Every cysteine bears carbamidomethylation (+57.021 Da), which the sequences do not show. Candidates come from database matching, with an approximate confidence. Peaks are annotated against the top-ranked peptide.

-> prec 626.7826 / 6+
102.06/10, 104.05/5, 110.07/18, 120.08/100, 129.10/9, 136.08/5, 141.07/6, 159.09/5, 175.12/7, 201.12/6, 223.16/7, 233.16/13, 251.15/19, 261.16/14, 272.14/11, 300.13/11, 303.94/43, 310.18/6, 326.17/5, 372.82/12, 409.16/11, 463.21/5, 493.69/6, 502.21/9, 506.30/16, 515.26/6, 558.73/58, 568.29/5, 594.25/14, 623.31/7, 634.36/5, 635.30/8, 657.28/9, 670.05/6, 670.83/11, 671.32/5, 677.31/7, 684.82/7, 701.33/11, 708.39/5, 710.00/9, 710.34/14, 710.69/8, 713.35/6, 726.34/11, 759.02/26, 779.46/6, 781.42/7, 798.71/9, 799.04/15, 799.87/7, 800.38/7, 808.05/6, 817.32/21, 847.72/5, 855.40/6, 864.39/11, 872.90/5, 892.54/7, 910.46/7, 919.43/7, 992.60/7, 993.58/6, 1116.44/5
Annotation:
  175.12 y_1 +R
  463.21 y_3 +CQ
  657.28 y_5 +GH
  817.32 y_6 +C
  409.16 y_6 2+
  1116.44 y_8 +PW(+15.99)
  558.73 y_8 2+
  372.82 y_8 3+
  594.25 y_9 2+ +A
  251.15 b_2 +HL
  515.26 b_4 +YT
  701.33 b_6 +AD
  872.90 b_16 2+
  710.00 b_19 3+ +HFV
  759.02 b_20 3+ +M(+15.99)
  808.05 b_21 3+ +F
  568.29 b_5-H2O
  864.39 b_16-NH3 2+
  223.16 a_2
  272.14 internal PW(+15.99)-CO
  300.13 internal PW(+15.99)
  104.05 imm M
  110.07 imm H
  120.08 imm F
  136.08 imm Y
  159.09 imm W
  710.34 b_19 3+ 13C
Leading candidate: HLYTADMFTHGIQSAAHFVM(+15.99)FFAPW(+15.99)CGHCQR 45%; alternatively HLYTADMFTHGIQSAAHFVM(+15.99)FFAP(+15.99)WCGHCQR 15%; alternatively HLYTADM(+15.99)FTHGIQSAAHFVMFFAPW(+15.99)CGHCQR 10%; alternatively HLYTADM(+15.99)FTHGIQSAAHFVM(+15.99)FFAPWCGHCQR 10%
These differ only in where the modification sits.
Protein: Thioredoxin domain-containing protein 5 (Txndc5, Q91W90)
Taxon: Mus musculus

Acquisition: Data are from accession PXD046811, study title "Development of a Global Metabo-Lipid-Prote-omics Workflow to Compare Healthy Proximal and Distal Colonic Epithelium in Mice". Species of origin: Mus musculus. Conditions of this sample: genotype: wild type; health: healthy. Proteins were digested with trypsin. Fragment spectra were generated by HCD and measured on Q Exactive HF-X.